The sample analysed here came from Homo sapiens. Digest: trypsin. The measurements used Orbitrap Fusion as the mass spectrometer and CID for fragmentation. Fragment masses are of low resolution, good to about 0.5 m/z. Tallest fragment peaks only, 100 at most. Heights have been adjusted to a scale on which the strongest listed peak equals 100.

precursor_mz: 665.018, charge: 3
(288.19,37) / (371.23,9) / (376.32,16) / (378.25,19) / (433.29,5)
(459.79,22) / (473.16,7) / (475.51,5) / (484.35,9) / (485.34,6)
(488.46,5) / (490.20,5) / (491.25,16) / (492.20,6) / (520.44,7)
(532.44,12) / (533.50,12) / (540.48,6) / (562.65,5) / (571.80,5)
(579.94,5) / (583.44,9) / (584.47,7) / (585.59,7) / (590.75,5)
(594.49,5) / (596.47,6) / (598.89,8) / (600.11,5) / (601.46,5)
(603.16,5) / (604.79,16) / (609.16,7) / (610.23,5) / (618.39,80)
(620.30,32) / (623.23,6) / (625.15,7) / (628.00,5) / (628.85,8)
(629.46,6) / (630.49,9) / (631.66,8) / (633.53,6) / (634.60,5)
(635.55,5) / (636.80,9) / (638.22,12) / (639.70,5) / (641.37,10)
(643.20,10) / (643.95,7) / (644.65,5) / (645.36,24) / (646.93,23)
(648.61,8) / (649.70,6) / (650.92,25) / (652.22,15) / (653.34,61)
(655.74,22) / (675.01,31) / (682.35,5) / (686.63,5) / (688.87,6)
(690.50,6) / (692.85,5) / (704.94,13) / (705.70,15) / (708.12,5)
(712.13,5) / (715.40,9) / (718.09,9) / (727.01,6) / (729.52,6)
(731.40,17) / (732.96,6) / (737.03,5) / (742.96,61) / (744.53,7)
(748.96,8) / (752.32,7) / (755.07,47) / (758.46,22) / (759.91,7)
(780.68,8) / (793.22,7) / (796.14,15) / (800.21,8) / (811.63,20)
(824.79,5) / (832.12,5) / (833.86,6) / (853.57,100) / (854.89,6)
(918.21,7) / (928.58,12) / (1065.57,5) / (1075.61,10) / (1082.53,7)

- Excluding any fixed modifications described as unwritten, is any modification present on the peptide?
  Yes, list a TMT 6/10/11-plex tag on the N-terminus and acetylation on K7.

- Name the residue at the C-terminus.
  R, arginine.

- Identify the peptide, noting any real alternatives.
  - [TMT6plex]-DWSHYFK[Acetyl]IIEDLR	99%

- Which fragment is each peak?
  288.19 (y(2)); 645.36 (y(5)); 758.46 (y(6)); 928.58 (y(7)); 1075.61 (y(8)); 620.30 (y(9)²⁺); 378.25 (b(4)²⁺); 459.79 (b(5)²⁺); 1065.57 (b(6)); 533.50 (b(6)²⁺); 675.01 (b(8)²⁺); 731.40 (b(9)²⁺); 796.14 (b(10)²⁺); 853.57 (b(11)²⁺); 618.39 (b(7)²⁺ or b(3))